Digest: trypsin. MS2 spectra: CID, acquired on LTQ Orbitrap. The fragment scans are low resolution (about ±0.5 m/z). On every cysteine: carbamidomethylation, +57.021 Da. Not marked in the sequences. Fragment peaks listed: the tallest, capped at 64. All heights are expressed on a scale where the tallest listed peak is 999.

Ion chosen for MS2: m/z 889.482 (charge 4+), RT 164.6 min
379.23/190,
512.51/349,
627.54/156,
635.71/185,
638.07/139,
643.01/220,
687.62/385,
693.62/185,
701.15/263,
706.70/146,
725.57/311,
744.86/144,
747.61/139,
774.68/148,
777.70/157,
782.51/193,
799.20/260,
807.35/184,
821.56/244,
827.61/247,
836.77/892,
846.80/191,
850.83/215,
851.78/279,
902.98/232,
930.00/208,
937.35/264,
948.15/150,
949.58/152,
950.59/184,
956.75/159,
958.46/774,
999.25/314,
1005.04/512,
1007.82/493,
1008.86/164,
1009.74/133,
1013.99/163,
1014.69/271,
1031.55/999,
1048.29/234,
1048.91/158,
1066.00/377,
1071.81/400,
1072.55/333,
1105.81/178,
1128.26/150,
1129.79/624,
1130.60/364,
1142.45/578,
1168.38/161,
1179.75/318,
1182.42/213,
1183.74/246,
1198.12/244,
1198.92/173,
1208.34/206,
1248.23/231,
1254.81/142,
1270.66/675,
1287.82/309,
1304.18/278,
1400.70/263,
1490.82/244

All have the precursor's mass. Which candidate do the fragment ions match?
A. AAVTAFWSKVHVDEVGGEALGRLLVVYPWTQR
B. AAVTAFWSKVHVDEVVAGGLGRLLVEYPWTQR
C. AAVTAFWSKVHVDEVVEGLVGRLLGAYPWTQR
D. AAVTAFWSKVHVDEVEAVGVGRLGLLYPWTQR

A, peptide AAVTAFWSKVHVDEVGGEALGRLLVVYPWTQR. Matched b and y ions by option: 21 for A, 14 for B, 14 for C and 13 for D.

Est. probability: 0.99
Fragment assignments:
y10++: 638.07
y5: 687.62
b24+++ or y14++: 836.77
y16++: 930.00
y7: 949.58
y17++: 958.46
y18++: 1007.82
y27+++ or y8: 1048.29
y19++: 1072.55
y20++: 1129.79
b23++: 1198.12
b25++: 1304.18